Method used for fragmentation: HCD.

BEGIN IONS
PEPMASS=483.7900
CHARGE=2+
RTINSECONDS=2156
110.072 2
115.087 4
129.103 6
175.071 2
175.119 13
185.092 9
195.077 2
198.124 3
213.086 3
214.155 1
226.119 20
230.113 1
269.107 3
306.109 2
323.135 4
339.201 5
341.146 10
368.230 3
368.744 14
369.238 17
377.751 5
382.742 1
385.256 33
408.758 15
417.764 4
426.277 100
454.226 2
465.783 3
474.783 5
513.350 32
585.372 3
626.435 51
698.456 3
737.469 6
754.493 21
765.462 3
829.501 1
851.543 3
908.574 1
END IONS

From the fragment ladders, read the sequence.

With m/z 483.7900 and charge 2+, the precursor has a neutral mass of 965.565 Da.

y series, reading in from the C-terminus, initial value water plus a proton (19.018):
y1 175.119: +156.101 = R
y3 385.256: +210.137 = tentatively L/I + P, order unknown
y4 513.350: +128.094 = K
y5 626.435: +113.085 = L/I
y6 754.493: +128.058 = Q
y7 851.543: +97.050 = P
From the last y ion to the whole peptide (MH+): 115.03 = D

b ladder, starting at 1.007 for a proton, read from the N-terminus:
b2 213.086: +212.079 = tentatively D + P, order unknown
b3 341.146: +128.060 = Q
b4 454.226: +113.080 = L/I

These singly charged ions give only part of the sequence: DPQLK<210.137>R. L = Leu or Ile.

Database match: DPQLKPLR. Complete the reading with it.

210.137 Da is PL, whose residues add up to 210.137.
Its calculated mass is 965.566 Da, and the precursor gives 965.565.

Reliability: 99%
Interpreted peaks: 175.119 = y1 | 185.092 = a2 | 195.077 = b2-H2O | 198.124 = int PQ-CO | 213.086 = b2 | 226.119 = int PQ | 323.135 = b3-H2O | 339.201 = int PQL | 341.146 = b3 | 368.230 = y3-NH3 | 369.238 = y6-NH3^2+ | 377.751 = y6^2+ | 385.256 = y3 | 417.764 = y7-NH3^2+ | 426.277 = y7^2+ | 454.226 = b4 | 474.783 = p-H2O^2+ | 513.350 = y4 | 626.435 = y5 | 737.469 = y6-NH3 | 754.493 = y6 | 851.543 = y7